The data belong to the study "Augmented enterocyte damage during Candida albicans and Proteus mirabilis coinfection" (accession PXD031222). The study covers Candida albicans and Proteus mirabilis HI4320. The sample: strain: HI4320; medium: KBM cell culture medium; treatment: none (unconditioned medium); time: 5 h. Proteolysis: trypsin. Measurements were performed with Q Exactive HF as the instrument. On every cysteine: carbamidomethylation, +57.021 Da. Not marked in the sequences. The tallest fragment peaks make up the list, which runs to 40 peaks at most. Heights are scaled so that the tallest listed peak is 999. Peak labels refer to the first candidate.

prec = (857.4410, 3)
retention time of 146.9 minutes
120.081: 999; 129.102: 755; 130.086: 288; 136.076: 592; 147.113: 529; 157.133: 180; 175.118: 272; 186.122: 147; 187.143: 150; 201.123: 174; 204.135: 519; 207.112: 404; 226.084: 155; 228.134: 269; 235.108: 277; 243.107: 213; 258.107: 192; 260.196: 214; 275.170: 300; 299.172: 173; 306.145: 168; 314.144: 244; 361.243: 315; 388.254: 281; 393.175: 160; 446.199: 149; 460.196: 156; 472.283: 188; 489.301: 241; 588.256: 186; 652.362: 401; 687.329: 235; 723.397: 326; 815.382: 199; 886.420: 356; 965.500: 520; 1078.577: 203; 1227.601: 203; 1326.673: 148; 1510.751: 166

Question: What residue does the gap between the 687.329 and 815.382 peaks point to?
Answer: That is a gap of 128.053, so it matches glutamine (Q) (residue mass 128.059).

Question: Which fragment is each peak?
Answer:
y1+ 147.113
y2+ 260.196
y3+ 361.243
y4+ 489.301
y5+ 652.362
y6+ 723.397
y8+ 965.500
y9+ 1078.577
b4+ 460.196
b5+ 588.256
b6+ 687.329
b7+ 815.382
b8+ 886.420
y1-H2O+ 129.102
y1-NH3+ 130.086
IS internal 201.123
SF-CO internal 207.112
QV internal 228.134
SF internal 235.108
NQ internal 243.107
EQ internal 258.107
VQA internal 299.172
SFA internal 306.145
NQA internal 314.144
YQT internal 393.175
F immonium 120.081
Y immonium 136.076

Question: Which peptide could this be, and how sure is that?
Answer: SDKEQVQAISFASTINQAYQTLK
Certainty: 0.99

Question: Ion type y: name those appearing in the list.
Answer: y1, y2, y3, y4, y5, y6, y8 and y9.

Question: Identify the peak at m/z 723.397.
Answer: What appears at m/z 723.397 is y6+, namely the last 6 residues (AYQTLK), charge 1+.